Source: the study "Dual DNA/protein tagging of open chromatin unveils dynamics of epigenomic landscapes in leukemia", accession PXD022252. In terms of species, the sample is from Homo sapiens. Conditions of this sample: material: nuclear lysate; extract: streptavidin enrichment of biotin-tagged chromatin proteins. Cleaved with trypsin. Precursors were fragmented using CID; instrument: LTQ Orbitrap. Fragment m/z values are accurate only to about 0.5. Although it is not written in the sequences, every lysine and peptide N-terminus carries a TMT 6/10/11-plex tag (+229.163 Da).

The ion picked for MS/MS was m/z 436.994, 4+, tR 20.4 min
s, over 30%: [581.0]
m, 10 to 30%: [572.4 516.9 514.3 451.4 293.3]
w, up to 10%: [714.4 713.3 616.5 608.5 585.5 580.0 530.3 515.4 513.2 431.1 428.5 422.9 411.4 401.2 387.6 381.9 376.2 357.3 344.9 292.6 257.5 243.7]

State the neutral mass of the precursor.
Applying (m/z − 1.00728) × 4 yields 1743.947 Da.

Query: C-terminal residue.
Lysine, K.

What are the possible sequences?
{"GNIAQMYHAPGK": 0.99}

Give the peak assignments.
581.0 [y8++], 516.9 [y7++], 514.3 [b3], 293.3 [b4++], 451.4 [y6++], 387.6 [y8+++], 585.5 [b4], 515.4 [b3 isotope], 616.5 [y9++], 422.9 [b6++], 608.5 [b9++], 713.3 [b5], 401.2 [b2], 714.4 [b5 isotope]

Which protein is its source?
Periodic tryptophan protein 2 homolog (PWP2, Q15269), residues 116 to 127.

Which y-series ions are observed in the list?
y6, y7, y8 and y9.

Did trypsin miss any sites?
Count: 0.

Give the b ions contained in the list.
b2, b3, b4, b5, b6 and b9.